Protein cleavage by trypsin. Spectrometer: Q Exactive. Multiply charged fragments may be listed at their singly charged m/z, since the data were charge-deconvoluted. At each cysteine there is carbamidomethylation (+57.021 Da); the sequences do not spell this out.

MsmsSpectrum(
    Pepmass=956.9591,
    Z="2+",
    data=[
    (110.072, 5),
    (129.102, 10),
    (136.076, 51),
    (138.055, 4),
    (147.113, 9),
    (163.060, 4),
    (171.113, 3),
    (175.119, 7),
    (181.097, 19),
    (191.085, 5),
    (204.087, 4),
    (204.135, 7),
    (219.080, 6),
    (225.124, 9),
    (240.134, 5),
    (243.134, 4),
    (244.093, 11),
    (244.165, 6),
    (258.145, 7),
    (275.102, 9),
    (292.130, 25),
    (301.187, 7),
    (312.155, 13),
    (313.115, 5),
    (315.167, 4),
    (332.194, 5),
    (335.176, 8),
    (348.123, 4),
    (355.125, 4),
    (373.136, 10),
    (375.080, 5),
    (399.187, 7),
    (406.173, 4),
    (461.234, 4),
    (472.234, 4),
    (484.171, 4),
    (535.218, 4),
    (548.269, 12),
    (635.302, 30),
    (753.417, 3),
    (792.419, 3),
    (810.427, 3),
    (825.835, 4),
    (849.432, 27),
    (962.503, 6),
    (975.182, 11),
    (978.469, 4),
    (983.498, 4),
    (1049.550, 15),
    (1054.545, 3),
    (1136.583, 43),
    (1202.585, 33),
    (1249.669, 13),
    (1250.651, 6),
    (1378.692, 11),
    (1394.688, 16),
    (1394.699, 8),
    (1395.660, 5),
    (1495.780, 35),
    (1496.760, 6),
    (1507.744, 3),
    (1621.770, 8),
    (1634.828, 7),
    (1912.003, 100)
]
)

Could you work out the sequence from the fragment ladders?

Taking the precursor at m/z 956.9591 with its charge of 2+, we get a neutral mass of 1911.904 Da.

y series, C-terminal residue first, counted from water plus a proton (19.018):
y1 147.113: +128.095 = K
y2 204.135: +57.022 = G
y3 332.194: +128.059 = Q
y4 461.234: +129.040 = E
y5 548.269: +87.035 = S
y6 635.302: +87.033 = S
y8 849.432: +214.130 = possibly L/I + T (order not shown)
y10 1049.550: +200.118 = possibly L/I + S, or T + V (order not shown)
y11 1136.583: +87.033 = S
y12 1249.669: +113.086 = L/I
y14 1507.744: +258.075 = maybe E + E
Taking the last y ion from MH+ leaves 405.17 = an unread stretch

b series | from N-terminus | start H+ (1.007):
b2 292.130: +291.123 = possibly Q + Y (order not shown)
b3 406.173: +114.043 = N
b4 535.218: +129.045 = E

Across the two ladders, b 535.218 to the complement of y 1249.669: 129.03 = E

Sequence with mass gaps: [291.123]NEELS[200.118][214.130]SSEQGK. Mass does not tell L from I, so L stands for either.

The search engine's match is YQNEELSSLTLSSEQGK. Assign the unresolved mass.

Gap 291.123 -> YQ (291.122)
Gap 200.118 -> SL (200.116)
Gap 214.130 -> TL (214.132)
Its calculated mass is 1911.906 Da, and the precursor gives 1911.904.

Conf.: 99%
Assignments: y(1)-H2O+ 129.102, Y immonium 136.076, y(1)+ 147.113, y(2)+ 204.135, int EL-H2O 225.124, int EL 243.134, int NE 244.093, b(2)-NH3+ 275.102, b(2)+ 292.130, y(3)-NH3+ 315.167, y(3)+ 332.194, int NEE-H2O 355.125, int NEE 373.136, b(3)+ 406.173, y(4)+ 461.234, b(4)+ 535.218, y(5)+ 548.269, y(6)+ 635.302, y(8)+ 849.432, y(10)+ 1049.550, y(11)+ 1136.583, y(12)+ 1249.669, y(14)+ 1507.744